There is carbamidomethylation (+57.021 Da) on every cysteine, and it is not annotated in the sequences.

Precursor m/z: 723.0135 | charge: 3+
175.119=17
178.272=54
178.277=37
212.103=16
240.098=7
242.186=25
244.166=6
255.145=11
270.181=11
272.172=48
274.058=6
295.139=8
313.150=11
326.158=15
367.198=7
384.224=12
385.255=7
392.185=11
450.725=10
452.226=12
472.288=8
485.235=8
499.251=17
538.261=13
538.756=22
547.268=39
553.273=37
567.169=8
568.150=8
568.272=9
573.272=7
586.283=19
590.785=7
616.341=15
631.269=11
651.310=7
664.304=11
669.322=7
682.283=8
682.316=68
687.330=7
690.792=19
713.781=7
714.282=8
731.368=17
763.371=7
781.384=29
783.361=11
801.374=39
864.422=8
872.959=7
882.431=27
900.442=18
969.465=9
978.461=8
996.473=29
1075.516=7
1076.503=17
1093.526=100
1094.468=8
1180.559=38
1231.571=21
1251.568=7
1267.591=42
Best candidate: (ac)-KVNDSTNVSSPNTVETYNR, fair, 75%; or K(ac)VNDSTNVSSPNTVETYNR, speculative, 15%
Positional isomers that this scan does not fully resolve.
Species: Saccharomyces cerevisiae; Measured neutral mass: 2166.019 Da
Fragment ions for the first candidate: [(175.12, "y1"), (452.23, "y3"), (553.27, "y4"), (682.32, "y5"), (781.38, "y6"), (882.43, "y7"), (996.47, "y8"), (1093.53, "y9"), (547.27, "y9^2"), (1180.56, "y10"), (590.79, "y10^2"), (1267.59, "y11"), (270.18, "b2"), (384.22, "b3"), (499.25, "b4"), (586.28, "b5"), (687.33, "b6"), (801.37, "b7"), (900.44, "b8"), (450.73, "b8^2"), (664.30, "y5-H2O"), (763.37, "y6-H2O"), (864.42, "y7-H2O"), (978.46, "y8-H2O"), (1075.52, "y9-H2O"), (1076.50, "y9-NH3"), (538.26, "y9-H2O^2"), (538.76, "y9-NH3^2"), (367.20, "b3-NH3"), (568.27, "b5-H2O"), (669.32, "b6-H2O"), (783.36, "b7-H2O"), (392.19, "b7-H2O^2"), (969.47, "b9-H2O"), (485.24, "b9-H2O^2"), (242.19, "a2"), (212.10, "PN internal"), (295.14, "PNT-H2O internal"), (313.15, "PNT internal")]

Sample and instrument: Origin (species): Saccharomyces cerevisiae. Conditions of this sample: run type: fraction series; material: purified MCM2-7 double hexamer-Sld3/Sld7 protein complex; treatment: BS3 crosslinking; dose: 5 mM BS3; extract: tryptic peptides, size exclusion enriched crosslinked peptides; fraction: SEC fraction 9. The enzyme used for digestion was trypsin. Measured on Orbitrap Fusion Lumos.